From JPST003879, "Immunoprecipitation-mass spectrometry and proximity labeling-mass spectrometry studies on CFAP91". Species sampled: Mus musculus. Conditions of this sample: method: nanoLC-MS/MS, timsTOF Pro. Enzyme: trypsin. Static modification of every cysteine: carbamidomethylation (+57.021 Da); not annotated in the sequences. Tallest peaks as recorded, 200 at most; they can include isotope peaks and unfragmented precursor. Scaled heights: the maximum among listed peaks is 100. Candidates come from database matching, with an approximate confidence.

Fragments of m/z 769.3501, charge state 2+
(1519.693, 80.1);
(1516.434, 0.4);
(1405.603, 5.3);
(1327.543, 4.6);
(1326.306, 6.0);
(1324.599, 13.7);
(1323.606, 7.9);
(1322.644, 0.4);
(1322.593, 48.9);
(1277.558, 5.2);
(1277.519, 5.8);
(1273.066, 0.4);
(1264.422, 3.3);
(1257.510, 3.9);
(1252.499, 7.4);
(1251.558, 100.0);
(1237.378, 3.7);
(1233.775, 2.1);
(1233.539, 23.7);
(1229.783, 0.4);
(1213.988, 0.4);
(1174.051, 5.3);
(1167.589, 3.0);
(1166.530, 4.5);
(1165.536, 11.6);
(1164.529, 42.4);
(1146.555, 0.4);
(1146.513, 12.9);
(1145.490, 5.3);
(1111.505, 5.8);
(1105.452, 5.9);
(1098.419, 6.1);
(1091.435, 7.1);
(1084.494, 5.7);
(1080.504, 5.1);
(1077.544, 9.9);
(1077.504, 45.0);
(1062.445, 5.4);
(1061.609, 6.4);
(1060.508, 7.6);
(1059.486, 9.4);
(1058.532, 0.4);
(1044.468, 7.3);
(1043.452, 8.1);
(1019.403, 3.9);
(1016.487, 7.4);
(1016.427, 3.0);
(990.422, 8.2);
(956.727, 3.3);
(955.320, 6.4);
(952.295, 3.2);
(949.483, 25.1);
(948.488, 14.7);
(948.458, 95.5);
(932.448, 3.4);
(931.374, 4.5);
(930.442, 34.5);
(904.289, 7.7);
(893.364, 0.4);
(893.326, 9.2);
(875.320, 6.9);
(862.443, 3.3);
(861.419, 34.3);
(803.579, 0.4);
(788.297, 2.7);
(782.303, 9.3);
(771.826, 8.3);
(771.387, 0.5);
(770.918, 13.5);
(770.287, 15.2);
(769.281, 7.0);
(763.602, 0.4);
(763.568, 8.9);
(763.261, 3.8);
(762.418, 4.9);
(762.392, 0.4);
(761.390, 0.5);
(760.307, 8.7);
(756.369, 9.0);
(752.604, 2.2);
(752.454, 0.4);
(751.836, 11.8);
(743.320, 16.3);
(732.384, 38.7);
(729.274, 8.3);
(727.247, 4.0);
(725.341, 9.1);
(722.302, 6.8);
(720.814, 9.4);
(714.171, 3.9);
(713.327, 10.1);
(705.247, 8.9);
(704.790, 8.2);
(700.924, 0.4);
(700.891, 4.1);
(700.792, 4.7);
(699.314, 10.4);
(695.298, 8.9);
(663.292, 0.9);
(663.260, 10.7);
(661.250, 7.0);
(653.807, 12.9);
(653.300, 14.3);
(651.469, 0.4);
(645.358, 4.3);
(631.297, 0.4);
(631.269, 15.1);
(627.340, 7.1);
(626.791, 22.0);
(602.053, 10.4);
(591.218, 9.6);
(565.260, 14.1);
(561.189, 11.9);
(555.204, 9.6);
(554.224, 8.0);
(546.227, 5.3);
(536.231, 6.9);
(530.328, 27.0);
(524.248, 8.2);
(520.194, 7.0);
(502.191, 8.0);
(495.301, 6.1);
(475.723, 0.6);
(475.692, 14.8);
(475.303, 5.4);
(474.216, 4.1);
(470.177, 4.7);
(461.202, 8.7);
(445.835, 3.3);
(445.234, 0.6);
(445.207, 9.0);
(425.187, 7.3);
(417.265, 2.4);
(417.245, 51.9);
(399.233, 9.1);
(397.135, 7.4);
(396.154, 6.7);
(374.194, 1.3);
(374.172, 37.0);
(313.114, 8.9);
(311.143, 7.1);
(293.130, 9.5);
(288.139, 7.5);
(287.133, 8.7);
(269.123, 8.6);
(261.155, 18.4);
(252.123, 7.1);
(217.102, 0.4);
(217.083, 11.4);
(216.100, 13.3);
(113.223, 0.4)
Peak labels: 261.155 (y2) | 417.245 (y4) | 530.328 (y5) | 645.358 (y6) | 732.384 (y7) | 861.419 (y8) | 948.458 (y9) | 1077.504 (y10) | 1164.529 (y11) | 1251.558 (y12) | 1322.593 (y13) | 216.100 (b2) | 287.133 (b3) | 374.172 (b4) | 461.202 (b5) | 1277.558 (b13) | 399.233 (y4-H2O) | 627.340 (y6-H2O) | 930.442 (y9-H2O) | 1059.486 (y10-H2O) | 1146.513 (y11-H2O) | 1233.539 (y12-H2O) | 653.300 (y13-NH3^2+) | 269.123 (b3-H2O) | 788.297 (b8-H2O) | 875.320 (b9-H2O) | 217.102 (b2 iso1) | 653.807 (y13-NH3^2+ iso1) | 1165.536 (y11 iso1) | 1166.530 (y11 iso2) | 1323.606 (y13 iso1)
Interpretation: NTASSESESDLGVNK, probability 0.99
Modified residues: none
Calculated mass: 1536.6904 Da
Precursor error: -3.1 ppm
Explained intensity: 47%
Bond coverage: 11 of 14
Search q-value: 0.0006
Protein match: Cylicin-1 (Cylc1, A0A1B0GR13)
Species: Mus musculus